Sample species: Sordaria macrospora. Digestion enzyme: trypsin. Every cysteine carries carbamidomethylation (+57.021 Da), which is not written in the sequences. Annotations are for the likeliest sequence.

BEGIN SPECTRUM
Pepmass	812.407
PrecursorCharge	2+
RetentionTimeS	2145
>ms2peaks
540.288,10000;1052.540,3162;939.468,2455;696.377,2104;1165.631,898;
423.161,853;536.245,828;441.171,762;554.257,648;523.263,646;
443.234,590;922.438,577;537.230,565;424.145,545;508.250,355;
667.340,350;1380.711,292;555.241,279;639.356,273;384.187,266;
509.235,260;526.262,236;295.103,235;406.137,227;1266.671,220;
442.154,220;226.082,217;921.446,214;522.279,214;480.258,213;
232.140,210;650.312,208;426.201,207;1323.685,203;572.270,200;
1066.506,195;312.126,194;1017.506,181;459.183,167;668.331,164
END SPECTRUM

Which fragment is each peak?
m/z 232.140: y2
m/z 443.234: y4
m/z 540.288: y5
m/z 639.356: y6
m/z 696.377: y7
m/z 939.468: y9
m/z 1052.540: y10
m/z 1165.631: y11
m/z 1266.671: y12
m/z 1323.685: y13
m/z 1380.711: y14
m/z 459.183: b5
m/z 572.270: b6
m/z 523.263: y5-17
m/z 921.446: y9-18
m/z 922.438: y9-17
m/z 226.082: b2-18
m/z 441.171: b5-18
m/z 442.154: b5-17
m/z 554.257: b6-18
m/z 555.241: b6-17
m/z 667.340: b7-18
m/z 668.331: b7-17
m/z 1066.506: b11-18

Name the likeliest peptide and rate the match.
ENGGTIIQDGVPPNGR (prob. 99%)

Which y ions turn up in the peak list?
y2, y4, y5, y6, y7, y9, y10, y11, y12, y13 and y14.

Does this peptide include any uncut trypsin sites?
It has none.